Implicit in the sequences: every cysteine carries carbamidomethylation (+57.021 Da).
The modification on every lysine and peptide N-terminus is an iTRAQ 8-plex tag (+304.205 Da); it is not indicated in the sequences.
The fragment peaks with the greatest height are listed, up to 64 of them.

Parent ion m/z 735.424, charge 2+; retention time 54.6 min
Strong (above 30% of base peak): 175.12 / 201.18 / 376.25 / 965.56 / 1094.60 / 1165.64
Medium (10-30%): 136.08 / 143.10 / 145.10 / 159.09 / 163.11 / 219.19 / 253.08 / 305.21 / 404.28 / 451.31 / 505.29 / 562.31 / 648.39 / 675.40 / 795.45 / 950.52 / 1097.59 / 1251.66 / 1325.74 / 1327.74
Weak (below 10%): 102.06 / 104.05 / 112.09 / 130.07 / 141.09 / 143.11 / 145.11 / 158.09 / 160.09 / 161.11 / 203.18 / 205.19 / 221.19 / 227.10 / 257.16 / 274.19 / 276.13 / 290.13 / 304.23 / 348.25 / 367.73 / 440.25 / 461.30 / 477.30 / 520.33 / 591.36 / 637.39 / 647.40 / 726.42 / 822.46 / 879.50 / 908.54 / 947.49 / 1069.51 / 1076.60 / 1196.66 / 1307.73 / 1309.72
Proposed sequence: AEGIFGAFVVR
Match confidence: confident
Modifications: only the fixed ones
Formula: C62[13C]7H108N17[15N]O17
Calculated monoisotopic mass: 1468.8345 Da
Matched intensity: 44%
Residues the ladder does not order: none
Fragment matches:
| m/z | ion |
|---|---|
| 102.06 | imm. E |
| 112.09 | imm. R-NH3 |
| 158.09 | y1-NH3 |
| 175.12 | y1 |
| 257.16 | y2-NH3 |
| 274.19 | y2 |
| 276.13 | int(FGA) |
| 305.21 | whole tag |
| 348.25 | a1 |
| 376.25 | b1 |
| 477.30 | a2 |
| 505.29 | b2 |
| 520.33 | y4 |
| 562.31 | b3 |
| 591.36 | y5 |
| 647.40 | a4 |
| 648.39 | y6 |
| 675.40 | b4 |
| 726.42 | precursor-H2O^2+ |
| 795.45 | y7 |
| 822.46 | b5 |
| 879.50 | b6 |
| 908.54 | y8 |
| 950.52 | b7 |
| 965.56 | y9 |
| 1076.60 | y10-H2O |
| 1094.60 | y10 |
| 1097.59 | b8 |
| 1196.66 | b9 |

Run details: organism=Penaeus vannamei. Experimental condition: material: hepatopancreas; treatment: white spot syndrome virus infection; time: 12 h post infection. Proteins were proteolysed with trypsin. The spectra were recorded on Q Exactive HF.